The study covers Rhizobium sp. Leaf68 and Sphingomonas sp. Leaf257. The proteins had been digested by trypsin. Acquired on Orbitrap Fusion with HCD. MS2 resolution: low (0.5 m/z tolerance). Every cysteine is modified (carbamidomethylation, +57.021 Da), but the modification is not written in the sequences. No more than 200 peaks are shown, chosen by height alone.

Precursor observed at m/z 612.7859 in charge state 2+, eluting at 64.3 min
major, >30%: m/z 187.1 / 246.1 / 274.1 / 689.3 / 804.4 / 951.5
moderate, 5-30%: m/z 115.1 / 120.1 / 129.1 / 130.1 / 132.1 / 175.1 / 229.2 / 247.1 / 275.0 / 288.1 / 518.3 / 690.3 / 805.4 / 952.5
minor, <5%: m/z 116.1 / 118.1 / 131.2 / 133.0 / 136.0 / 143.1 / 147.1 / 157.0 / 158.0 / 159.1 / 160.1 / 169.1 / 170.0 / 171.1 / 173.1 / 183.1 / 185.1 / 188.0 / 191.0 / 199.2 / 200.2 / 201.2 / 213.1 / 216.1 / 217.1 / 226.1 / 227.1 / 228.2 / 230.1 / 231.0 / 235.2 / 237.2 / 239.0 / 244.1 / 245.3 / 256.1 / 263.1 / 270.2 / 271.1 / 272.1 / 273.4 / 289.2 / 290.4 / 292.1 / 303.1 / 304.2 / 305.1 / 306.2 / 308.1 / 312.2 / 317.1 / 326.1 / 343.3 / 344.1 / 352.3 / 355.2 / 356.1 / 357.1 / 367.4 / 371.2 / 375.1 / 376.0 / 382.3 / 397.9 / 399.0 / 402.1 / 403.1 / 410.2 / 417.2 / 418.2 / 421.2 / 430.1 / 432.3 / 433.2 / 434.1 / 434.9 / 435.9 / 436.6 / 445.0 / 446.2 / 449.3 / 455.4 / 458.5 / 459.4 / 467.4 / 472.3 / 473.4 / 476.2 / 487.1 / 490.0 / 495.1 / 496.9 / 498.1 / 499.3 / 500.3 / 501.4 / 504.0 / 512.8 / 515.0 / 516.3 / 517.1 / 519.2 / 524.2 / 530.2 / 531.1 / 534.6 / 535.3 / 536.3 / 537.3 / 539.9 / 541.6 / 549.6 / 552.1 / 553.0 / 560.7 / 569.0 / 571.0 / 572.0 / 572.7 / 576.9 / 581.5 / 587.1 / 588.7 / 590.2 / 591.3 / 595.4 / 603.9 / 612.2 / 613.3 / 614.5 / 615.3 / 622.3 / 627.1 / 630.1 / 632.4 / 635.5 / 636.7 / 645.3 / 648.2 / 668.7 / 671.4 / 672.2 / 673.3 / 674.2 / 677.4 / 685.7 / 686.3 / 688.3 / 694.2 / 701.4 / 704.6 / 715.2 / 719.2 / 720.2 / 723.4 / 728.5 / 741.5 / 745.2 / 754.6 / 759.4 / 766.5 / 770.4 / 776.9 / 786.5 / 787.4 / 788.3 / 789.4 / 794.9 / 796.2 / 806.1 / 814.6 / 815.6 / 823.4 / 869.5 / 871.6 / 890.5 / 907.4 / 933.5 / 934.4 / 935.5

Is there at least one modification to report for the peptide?
No reportable modification.

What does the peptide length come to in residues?
10 amino acid residues.

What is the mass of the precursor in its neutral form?
A neutral mass of 1223.557 Da follows from (m/z − 1.00728) × 2.

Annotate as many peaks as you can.
y1+ +R (175.1) | y2+ +L (288.1) | y3+ +E (417.2) | y5+ +NT (632.4) | y6+ +G (689.3) | y7+ +D (804.4) | y8+ +F (951.5) | b2+ +SW (274.1) | b3+ +F (421.2) | y1-NH3+ (158.0) | y6-H2O+ (671.4) | y6-NH3+ (672.2) | y7-NH3+ (787.4) | y8-H2O+ (933.5) | y8-NH3+ (934.4) | b2-H2O+ (256.1) | a2+ (246.1) | prec-H2O++ (603.9) | immonium F (120.1) | immonium W (159.1) | y3+ iso1 (418.2) | y6-NH3+ iso1 (673.3) | y6+ iso1 (690.3) | y7-NH3+ iso1 (788.3) | y7+ iso1 (805.4) | y8-NH3+ iso1 (935.5) | y8+ iso1 (952.5)

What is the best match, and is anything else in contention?
SWFDGNTELR
How sure: near certain, 99%

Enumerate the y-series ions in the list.
y1, y2, y3, y5, y6, y7 and y8.

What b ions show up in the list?
b2 and b3.

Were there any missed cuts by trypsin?
Missed cleavages: none.

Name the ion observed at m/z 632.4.
The ion at m/z 632.4 is y5+, corresponding to the last 5 residues (NTELR), charge 1+.